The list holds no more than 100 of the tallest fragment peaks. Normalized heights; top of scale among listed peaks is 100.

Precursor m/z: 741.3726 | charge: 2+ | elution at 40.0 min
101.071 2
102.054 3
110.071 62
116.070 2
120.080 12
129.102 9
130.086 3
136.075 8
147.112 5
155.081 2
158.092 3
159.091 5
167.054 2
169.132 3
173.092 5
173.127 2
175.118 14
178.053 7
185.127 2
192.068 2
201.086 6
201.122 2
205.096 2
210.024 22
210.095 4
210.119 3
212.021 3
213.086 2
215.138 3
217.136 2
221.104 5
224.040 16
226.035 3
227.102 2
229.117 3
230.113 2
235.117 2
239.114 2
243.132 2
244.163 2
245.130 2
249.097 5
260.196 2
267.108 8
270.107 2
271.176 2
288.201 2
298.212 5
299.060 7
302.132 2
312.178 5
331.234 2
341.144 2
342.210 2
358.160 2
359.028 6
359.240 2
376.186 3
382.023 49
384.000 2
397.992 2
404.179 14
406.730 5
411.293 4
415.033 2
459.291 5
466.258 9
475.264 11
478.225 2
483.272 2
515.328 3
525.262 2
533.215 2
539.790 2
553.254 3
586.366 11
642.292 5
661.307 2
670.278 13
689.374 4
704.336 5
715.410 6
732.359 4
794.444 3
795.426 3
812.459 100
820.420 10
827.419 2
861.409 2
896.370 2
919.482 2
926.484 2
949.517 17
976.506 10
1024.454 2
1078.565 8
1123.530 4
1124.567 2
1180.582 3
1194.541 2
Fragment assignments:
y1: 147.112
y2: 260.196
y4: 459.291
y6: 689.374
y7: 820.420
y8: 919.482
y9: 976.506
y11: 1180.582
b2: 201.086
b3: 302.132
y1-H2O: 129.102
y1-NH3: 130.086
b4-H2O: 341.144
a2: 173.092
parent-H2O++: 732.359
immonium Q: 101.071
immonium E: 102.054
immonium F: 120.080
Candidate: AETGFGVMTEAQLK
Est. probability: 90%
Modified residues: none
Formula: C64H104N16O22S
Calculated mass: 1480.7232 Da
Share of listed intensity explained: 14%
Bonds covered: 9 of 13
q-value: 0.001
Order taken from the database: A1-E2, G4-F5, T9-E10, A11-Q12

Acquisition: Protease for the digest: trypsin. Note that the instrument was Q Exactive HF.